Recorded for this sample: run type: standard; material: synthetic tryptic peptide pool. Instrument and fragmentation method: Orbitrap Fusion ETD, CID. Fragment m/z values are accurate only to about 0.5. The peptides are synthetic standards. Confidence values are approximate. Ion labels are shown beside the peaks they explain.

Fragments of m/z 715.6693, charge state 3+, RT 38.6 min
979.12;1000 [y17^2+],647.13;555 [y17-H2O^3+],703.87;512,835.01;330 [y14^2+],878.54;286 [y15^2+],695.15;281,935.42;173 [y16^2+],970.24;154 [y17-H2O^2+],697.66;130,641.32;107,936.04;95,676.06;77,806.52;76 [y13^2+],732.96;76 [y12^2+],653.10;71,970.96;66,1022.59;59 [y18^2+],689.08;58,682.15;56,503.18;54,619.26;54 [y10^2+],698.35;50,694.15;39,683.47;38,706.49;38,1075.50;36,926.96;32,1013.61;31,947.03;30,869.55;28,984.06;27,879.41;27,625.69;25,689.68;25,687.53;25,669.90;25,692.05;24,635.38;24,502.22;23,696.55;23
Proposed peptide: TSSNSGFNLYDHLSNM[Oxidation]LTK - confident
Modifications: oxidation on M16
Matched intensity: 57%
Bonds covered: 8 of 18
Observed mass: 2143.986 Da